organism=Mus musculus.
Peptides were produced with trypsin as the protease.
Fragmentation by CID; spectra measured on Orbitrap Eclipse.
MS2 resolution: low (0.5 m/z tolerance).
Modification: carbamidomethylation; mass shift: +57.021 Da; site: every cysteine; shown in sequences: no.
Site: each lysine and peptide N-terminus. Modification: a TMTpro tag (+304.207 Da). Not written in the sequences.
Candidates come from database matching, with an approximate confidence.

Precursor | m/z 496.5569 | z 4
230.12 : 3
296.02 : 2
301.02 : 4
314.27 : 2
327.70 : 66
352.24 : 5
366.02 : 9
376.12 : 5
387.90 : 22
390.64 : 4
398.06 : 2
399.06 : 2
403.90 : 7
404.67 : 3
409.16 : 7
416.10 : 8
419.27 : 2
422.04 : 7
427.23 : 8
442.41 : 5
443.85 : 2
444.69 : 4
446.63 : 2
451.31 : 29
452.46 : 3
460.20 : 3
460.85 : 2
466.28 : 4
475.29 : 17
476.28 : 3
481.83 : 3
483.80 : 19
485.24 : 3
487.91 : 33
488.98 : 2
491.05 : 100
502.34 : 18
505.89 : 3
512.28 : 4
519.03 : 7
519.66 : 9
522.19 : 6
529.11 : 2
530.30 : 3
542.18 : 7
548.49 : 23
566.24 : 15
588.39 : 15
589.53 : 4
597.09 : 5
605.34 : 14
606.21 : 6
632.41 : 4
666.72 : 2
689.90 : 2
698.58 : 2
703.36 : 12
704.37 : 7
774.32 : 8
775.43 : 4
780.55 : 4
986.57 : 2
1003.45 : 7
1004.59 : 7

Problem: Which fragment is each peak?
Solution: 451.31 y1 +K, 491.05 y3(2+) +PK, 548.49 y4(2+) +D, 605.34 y5(2+) +N, 376.12 b1 +A, 475.29 b2 +V, 588.39 b3 +L, 703.36 b4 +D, 387.90 b5(2+) +A, 444.69 b6(2+) +N, 1003.45 b7 +D, 502.34 b7(2+), 452.46 y1 13C, 476.28 b2 13C, 589.53 b3 13C, 704.37 b4 13C

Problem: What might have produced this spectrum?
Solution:
1. AVLDANDPKK (0.99)

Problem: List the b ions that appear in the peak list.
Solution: b1, b2, b3, b4, b5, b6 and b7.